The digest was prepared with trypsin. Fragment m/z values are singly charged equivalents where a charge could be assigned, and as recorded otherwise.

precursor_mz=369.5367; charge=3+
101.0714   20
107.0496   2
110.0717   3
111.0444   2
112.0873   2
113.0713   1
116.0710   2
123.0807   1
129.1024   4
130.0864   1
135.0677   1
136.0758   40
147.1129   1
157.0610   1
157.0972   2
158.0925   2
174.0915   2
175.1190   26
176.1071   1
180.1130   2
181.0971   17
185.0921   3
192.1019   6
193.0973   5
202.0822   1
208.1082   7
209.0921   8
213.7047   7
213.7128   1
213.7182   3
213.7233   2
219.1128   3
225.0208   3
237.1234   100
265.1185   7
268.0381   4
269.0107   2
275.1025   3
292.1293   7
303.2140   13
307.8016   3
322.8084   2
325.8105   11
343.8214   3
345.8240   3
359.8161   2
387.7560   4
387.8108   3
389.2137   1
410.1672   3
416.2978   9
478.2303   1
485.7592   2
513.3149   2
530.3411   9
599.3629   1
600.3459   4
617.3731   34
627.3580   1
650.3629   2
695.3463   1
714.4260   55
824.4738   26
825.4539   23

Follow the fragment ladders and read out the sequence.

Taking the precursor at m/z 369.5367 with its charge of 3+, we get a neutral mass of 1105.588 Da.

The y ions, taken from the C-terminus, build up from water plus a proton (19.018):
y1 175.1190: +156.1012 = R
y2 303.2140: +128.0950 = K
y3 416.2978: +113.0838 = L/I
y4 530.3411: +114.0433 = N
y5 617.3731: +87.0320 = S
y6 714.4260: +97.0529 = P
From: last y ion; to: whole peptide (MH+); difference: 392.17 = an unassigned stretch

Result: [392.17 Da]PSNLKR, incomplete where a mass is shown. L stands for leucine or isoleucine, which have the same mass.

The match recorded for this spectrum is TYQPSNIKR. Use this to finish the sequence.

TYQ accounts for the 392.17 gap (calc. 392.170).
Total: 1105.588 Da calculated, 1105.588 Da from the precursor.

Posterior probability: 99%
Peaks accounted for: 175.1190 y1 | 303.2140 y2 | 416.2978 y3 | 530.3411 y4 | 617.3731 y5 | 714.4260 y6 | 265.1185 b2 | 158.0925 y1-NH3 | 513.3149 y4-NH3 | 599.3629 y5-H2O | 600.3459 y5-NH3 | 824.4738 y7-H2O | 825.4539 y7-NH3 | 237.1234 a2 | 157.0972 internal PS-CO | 185.0921 internal PS | 202.0822 internal SN | 292.1293 internal YQ | 101.0714 imm. Q | 112.0873 imm. R-NH3 | 136.0758 imm. Y